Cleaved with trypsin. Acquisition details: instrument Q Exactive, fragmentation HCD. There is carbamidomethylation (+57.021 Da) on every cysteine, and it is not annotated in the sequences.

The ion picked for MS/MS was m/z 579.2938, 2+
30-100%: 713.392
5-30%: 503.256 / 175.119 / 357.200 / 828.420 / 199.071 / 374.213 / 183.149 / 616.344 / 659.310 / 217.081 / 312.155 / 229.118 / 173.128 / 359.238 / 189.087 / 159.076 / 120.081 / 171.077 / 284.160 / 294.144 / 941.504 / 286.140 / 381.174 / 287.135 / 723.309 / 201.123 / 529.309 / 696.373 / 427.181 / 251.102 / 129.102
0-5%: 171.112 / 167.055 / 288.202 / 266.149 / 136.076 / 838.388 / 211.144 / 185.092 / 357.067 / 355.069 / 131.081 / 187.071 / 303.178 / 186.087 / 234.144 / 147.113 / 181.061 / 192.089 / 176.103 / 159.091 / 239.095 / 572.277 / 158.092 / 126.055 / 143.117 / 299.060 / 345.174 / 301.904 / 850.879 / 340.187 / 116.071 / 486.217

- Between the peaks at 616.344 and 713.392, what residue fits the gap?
  Between the peaks lies a gap of 97.048, matching proline (P), for which the residue mass is 97.053.

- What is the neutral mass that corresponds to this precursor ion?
  Multiplying (m/z − 1.00728) by 2 gives a neutral mass of 1156.573 Da.

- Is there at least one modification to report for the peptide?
  No modification to report.

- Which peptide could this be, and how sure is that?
  ESIDPIEAQR
Est. probability: 0.99

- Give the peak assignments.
  158.092 (y1-NH3), 173.128 (SI-CO internal), 175.119 (y1), 183.149 (PI-CO internal), 189.087 (a2), 199.071 (b2-H2O), 201.123 (SI internal), 211.144 (PI internal), 217.081 (b2), 229.118 (ID internal), 303.178 (y2), 312.155 (b3-H2O), 340.187 (PIE internal), 357.200 (y6 2+), 374.213 (y3), 427.181 (b4-H2O), 503.256 (y4), 616.344 (y5), 713.392 (y6), 828.420 (y7), 941.504 (y8)

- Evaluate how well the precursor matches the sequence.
  The mass error is +0.5 ppm, as the calculated m/z is 579.2935.

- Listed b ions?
  b2.

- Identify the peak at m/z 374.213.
  mz=374.213; ion=y3; description=the last 3 residues (AQR), charge 1+

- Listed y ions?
  y1, y2, y3, y4, y5, y6, y7 and y8.